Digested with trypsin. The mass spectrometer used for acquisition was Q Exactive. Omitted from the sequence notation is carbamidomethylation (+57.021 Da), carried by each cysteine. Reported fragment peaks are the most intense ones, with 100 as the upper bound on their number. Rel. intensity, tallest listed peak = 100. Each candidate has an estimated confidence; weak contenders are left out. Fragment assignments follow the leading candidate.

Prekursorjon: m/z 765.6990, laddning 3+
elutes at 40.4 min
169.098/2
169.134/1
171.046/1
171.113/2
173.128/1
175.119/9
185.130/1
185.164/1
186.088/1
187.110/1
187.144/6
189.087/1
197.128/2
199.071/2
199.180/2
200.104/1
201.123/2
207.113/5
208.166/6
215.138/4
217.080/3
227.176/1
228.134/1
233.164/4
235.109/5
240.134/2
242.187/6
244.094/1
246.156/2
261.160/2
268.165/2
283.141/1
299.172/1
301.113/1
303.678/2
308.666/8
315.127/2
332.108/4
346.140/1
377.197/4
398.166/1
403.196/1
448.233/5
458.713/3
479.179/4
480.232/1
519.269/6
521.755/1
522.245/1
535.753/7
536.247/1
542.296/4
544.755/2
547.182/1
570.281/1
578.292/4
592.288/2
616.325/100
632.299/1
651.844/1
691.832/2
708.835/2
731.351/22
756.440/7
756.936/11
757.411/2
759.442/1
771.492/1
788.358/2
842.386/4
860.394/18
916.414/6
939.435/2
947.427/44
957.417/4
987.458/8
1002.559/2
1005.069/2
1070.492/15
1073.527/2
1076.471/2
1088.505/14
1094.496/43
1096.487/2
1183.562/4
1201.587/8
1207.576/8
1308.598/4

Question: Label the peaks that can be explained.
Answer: 616.325 is y6, 947.427 is y9, 1094.496 is y10, 731.351 is y7, 860.394 is y8, 1070.492 is b10-H2O, 1088.505 is b10, 175.119 is y1, 1201.587 is b11, 308.666 is y6(2+), 987.458 is b9, 1207.576 is y11, 535.753 is b10-H2O(2+), 519.269 is y5, 916.414 is b8, 187.144 is TI-CO internal, 242.187 is b2, 448.233 is y4, 207.113 is FS-CO internal, 235.109 is FS internal, 542.296 is b5, 377.197 is y3, 479.179 is FSED internal, 332.108 is SED internal, 842.386 is y8-H2O, 215.138 is TI internal, 233.164 is IF-CO internal, 458.713 is b8(2+), 217.080 is SE internal, 544.755 is b10(2+), 788.358 is b7, 246.156 is y2, 169.098 is PA internal, 240.134 is PAA internal, 261.160 is IF internal, 592.288 is b11-H2O(2+), 197.128 is TI-H2O internal, 199.071 is SE-H2O internal, 200.104 is QA internal, 244.094 is DQ internal, 186.088 is QG internal, 536.247 is b10-NH3(2+), 301.113 is QGD internal, 189.087 is SE-CO internal

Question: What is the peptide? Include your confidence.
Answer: LKQGDMDQATIFSEDPAAMAR
Match confidence: near certain